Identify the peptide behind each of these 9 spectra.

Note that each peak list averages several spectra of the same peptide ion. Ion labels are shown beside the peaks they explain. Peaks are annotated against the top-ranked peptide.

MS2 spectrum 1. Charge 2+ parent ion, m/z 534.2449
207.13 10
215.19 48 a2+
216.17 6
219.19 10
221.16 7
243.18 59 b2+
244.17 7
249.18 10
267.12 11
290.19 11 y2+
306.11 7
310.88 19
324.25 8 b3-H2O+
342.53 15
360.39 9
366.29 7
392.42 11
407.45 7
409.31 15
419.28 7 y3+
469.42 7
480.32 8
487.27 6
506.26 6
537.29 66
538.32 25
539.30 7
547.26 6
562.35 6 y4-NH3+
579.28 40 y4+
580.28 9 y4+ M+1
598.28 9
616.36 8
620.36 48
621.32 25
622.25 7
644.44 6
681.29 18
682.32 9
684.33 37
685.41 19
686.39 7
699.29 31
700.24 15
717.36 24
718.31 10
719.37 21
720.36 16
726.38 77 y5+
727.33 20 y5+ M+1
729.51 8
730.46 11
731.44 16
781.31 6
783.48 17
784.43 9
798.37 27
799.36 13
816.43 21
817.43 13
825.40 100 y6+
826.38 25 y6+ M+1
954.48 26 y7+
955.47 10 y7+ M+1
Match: LEVFC(+57.02)EDR
ID confidence: 99%
Mods: carbamidomethylation on C5 | Taxon: Escherichia coli | Residues whose order the peaks leave open: D7-R8

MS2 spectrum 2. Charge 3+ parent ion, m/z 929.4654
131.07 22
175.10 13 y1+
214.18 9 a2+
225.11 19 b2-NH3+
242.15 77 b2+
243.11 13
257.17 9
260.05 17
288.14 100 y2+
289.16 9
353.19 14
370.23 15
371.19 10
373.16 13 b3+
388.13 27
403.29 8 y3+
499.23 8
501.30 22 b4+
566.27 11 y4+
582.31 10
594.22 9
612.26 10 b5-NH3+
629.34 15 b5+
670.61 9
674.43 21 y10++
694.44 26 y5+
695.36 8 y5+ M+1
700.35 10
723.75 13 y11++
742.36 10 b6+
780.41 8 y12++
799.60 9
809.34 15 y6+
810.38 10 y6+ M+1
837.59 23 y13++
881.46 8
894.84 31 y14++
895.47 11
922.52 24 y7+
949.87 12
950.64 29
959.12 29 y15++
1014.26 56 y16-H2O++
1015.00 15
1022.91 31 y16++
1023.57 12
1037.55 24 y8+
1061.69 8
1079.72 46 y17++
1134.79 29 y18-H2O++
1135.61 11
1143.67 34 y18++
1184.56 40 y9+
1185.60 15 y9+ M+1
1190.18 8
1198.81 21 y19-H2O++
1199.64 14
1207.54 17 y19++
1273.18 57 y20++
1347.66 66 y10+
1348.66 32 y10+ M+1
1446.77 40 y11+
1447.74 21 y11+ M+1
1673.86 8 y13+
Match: LQMQQLQQN(+0.98)NIVYFDLDKYDIR
ID confidence: 85%
Other possibilities: LQMQQLQQNN(+0.98)IVYFDLDKYDIR, 10%
The site of the modification is ambiguous.
Mods: deamidation on N9 | Taxon: Escherichia coli | Residues whose order the peaks leave open: L1-Q2

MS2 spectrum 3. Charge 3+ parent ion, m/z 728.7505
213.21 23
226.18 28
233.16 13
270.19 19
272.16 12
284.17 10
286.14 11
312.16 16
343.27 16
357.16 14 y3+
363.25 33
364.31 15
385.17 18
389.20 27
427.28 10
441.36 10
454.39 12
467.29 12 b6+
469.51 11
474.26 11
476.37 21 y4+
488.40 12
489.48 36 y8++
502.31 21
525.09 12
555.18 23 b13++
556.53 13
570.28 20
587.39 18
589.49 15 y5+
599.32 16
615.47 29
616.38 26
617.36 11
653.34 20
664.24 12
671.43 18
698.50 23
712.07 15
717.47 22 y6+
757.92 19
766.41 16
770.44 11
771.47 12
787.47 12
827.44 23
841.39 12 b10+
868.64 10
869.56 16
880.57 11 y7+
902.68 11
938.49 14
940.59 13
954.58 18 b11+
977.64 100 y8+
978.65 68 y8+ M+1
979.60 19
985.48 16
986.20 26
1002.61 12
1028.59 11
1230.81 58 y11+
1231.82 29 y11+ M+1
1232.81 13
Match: GLPAGAGTDTLPGVPYQIL(+6.02)PLK
ID confidence: 90%
Mods: a heavy SILAC label on L19 | Taxon: Escherichia coli | Residues whose order the peaks leave open: G1-A6, G7-T10, P12-G13, P20-K22

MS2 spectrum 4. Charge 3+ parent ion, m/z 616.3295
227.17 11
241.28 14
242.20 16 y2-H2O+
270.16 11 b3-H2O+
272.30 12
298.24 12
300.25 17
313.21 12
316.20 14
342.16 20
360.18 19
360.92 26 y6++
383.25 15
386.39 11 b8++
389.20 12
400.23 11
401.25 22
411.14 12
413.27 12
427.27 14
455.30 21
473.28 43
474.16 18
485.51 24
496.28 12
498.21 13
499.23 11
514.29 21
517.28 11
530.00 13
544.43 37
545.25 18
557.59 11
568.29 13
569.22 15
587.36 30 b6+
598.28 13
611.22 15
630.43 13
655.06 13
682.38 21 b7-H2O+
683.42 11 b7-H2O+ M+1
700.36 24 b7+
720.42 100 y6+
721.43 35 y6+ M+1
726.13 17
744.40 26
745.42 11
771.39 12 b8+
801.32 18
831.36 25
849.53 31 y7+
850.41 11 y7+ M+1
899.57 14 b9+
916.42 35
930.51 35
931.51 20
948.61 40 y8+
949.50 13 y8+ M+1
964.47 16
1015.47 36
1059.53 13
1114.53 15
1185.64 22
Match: ASEGELLAQVEPEDL(+6.02)IK
ID confidence: 90%
Mods: a heavy SILAC label on L15 | Taxon: Escherichia coli | Residues whose order the peaks leave open: A1-L6, P12-K17

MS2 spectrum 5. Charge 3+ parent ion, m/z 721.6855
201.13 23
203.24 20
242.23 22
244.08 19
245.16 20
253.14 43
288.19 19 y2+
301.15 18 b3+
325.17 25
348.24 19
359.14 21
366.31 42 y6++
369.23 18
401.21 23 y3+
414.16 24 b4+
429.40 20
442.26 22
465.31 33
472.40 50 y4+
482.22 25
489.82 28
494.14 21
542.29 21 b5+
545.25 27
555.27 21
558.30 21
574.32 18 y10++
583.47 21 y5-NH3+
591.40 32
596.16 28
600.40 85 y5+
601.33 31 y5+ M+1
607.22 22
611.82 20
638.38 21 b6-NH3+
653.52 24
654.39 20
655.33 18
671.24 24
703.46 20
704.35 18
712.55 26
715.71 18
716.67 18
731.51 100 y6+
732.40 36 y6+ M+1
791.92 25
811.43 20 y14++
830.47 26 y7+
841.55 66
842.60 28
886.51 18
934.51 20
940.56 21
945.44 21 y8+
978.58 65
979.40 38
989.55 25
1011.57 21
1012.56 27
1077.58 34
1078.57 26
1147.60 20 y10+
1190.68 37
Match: GN(+0.98)QLQLMTESDDVMQALIR
ID confidence: 99%
Mods: deamidation on N2 | Taxon: Escherichia coli | Residues whose order the peaks leave open: G1-Q3, L6-E9, S10-D11, I18-R19

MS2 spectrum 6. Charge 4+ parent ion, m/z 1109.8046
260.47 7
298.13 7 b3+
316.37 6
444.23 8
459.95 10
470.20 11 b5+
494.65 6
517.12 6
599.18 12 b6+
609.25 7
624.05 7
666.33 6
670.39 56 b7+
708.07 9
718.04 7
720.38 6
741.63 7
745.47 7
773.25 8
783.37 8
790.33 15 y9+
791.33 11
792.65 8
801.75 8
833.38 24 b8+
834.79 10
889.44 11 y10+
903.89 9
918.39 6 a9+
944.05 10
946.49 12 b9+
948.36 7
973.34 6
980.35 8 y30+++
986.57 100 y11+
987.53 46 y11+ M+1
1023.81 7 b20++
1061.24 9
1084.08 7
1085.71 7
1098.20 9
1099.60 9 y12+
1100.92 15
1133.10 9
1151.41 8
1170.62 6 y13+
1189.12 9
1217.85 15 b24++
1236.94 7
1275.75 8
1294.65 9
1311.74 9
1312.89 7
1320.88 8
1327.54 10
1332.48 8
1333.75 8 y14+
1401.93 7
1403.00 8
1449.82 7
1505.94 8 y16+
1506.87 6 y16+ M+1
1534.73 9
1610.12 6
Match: Q(-17.03)VSGDEAYLEAAPLAELHAPAGM(+15.99)ILPVTSGDYAIPVTNGSGAVGK
ID confidence: 90%
Mods: cyclisation to pyroglutamate on Q1 and oxidation on M23 | Taxon: Escherichia coli | Residues whose order the peaks leave open: Q1-S3, G4-D5, E10-A15, E16-P20, A21-I24, L25-S29, G30-D31, T37-K45

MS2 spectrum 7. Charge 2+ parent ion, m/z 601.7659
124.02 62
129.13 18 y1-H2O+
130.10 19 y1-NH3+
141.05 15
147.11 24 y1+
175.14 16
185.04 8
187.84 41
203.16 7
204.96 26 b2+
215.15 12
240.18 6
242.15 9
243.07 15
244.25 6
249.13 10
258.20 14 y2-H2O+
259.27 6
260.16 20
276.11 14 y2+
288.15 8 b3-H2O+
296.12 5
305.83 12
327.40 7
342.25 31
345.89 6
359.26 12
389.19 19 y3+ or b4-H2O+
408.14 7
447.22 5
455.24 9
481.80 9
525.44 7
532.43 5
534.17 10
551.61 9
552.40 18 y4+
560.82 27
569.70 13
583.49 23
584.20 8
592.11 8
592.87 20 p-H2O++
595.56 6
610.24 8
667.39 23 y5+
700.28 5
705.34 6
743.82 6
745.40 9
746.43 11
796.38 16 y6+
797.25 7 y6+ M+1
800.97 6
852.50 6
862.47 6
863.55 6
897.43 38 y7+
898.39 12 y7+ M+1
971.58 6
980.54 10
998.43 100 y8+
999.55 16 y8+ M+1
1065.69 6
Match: GM(+15.99)TTEDYIEK
ID confidence: 99%
Mods: oxidation on M2 | Residues whose order the peaks leave open: G1-M2, Y7-I8

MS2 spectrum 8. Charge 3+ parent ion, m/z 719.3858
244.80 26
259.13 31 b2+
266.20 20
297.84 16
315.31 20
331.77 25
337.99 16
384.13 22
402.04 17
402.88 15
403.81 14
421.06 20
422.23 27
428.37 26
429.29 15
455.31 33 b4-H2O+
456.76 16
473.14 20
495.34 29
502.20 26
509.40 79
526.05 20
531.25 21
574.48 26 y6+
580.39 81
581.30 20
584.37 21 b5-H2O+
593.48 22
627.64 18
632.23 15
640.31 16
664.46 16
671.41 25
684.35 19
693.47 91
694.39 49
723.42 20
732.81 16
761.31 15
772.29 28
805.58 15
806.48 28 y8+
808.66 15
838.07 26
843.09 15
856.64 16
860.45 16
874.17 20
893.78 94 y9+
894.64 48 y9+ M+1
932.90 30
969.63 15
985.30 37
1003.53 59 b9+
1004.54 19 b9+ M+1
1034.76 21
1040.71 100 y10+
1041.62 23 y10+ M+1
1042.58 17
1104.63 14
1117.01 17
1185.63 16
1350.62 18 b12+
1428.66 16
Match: EELTEASNELFSL(+6.02)IASGVIK
ID confidence: 90%
Mods: a heavy SILAC label on L13 | Taxon: Escherichia coli | Residues whose order the peaks leave open: L3-E9, L13-I14, A15-K20

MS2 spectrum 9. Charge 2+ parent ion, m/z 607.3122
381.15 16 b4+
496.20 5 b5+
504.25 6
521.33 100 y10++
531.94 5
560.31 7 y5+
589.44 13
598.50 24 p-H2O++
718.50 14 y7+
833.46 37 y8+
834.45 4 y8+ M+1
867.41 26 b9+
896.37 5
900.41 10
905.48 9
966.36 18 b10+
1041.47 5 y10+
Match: ATHADSAVNVTK
ID confidence: 99%
Mods: none | Taxon: Escherichia coli | Residues whose order the peaks leave open: A1-T2, H3-A4, S6-A7, V8-N9, T11-K12

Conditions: Sample species: Escherichia coli. Acquired with HCD fragmentation. Expect fragment mass errors of up to 0.5 m/z.